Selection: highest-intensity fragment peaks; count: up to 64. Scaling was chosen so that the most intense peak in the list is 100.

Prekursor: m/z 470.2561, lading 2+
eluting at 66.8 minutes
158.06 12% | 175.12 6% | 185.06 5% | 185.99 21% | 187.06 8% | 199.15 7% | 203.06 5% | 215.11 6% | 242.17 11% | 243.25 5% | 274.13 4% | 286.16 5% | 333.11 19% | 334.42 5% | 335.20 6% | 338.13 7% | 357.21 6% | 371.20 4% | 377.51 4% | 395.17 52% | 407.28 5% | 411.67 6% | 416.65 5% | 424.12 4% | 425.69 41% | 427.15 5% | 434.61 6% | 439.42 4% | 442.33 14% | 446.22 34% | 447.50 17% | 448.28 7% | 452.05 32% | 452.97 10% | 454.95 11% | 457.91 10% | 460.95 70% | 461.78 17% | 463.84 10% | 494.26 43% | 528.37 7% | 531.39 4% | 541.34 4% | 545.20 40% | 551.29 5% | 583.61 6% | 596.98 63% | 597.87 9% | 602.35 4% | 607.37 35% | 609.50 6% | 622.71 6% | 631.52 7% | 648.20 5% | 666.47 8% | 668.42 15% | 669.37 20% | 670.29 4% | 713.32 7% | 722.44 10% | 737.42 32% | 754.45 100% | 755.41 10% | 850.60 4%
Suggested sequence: (cam)-GAFLVGYR, 70%
Measured neutral mass: 938.498 Da
Interpreted peaks: a2 or y1-NH3 158.06, y1 175.12, b2 185.99, b3 333.11, y2 338.13, y3 395.17, b4 446.22, parent-H2O^2 460.95, y4 494.26, b5 545.20, b6 602.35, y5 607.37, y6-NH3 or a7 737.42, y6 754.45, y6 isotope 755.41

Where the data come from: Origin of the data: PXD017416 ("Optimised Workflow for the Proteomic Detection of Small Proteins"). The sample originates from Bacillus subtilis subsp. subtilis str. 168. Sample details: strain: 168 trp+; material: cells; extract: trypsin digest; method: LTQ Orbitrap Elite, CID. Proteins were proteolysed with trypsin. Method used for fragmentation: CID. Fragment tolerance: 0.5 m/z.